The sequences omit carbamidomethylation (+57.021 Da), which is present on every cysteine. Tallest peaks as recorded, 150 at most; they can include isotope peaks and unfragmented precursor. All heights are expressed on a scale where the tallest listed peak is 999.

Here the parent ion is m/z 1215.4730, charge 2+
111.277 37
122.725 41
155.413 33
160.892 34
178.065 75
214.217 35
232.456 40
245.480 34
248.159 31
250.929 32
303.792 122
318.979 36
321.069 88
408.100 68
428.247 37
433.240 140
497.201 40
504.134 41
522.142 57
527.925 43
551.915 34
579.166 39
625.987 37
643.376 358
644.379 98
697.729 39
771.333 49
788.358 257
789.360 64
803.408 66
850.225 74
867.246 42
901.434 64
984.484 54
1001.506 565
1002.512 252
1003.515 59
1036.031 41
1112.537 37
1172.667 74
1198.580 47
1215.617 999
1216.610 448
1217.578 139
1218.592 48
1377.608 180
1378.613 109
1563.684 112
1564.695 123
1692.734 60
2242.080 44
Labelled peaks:
248.159: y2 +TK
433.240: y4 +GQ
643.376: y6 +PL
803.408: y7 +C
1001.506: y9 +PT
1217.578: y11 +SE
1377.608: y12 +C
1563.684: y13 +W
321.069: b2 +CC
408.100: b3 +S
522.142: b4 +N
579.166: b5 +G
867.246: b8 +CGA
984.484: y9-NH3
1112.537: y10-H2O
504.134: b4-H2O
850.225: b8-NH3
644.379: y6 M+1
1002.512: y9 M+1
1003.515: y9 M+2
1378.613: y12 M+1
1564.695: y13 M+1
Proposed peptides: {"CCSNGCGAWCSEPTCPLGQTK": "99%"}
PTMs: only the fixed ones; Elemental formula: C95H148N30O35S5; Calculated mass: 2428.9327 Da; Matched intensity: 48%; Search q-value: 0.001; Protein match: Uncharacterized protein LOC116299336 (LOC116299336, A0A6P8I9C2); Residues: 60-80

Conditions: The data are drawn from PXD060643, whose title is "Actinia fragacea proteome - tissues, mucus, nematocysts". The analysed material came from Actinia fragacea. Sample conditions: extract: SDT buffer protein extract, trypsin digest. Proteolysis: trypsin. Spectra were recorded on Q Exactive HF using HCD fragmentation.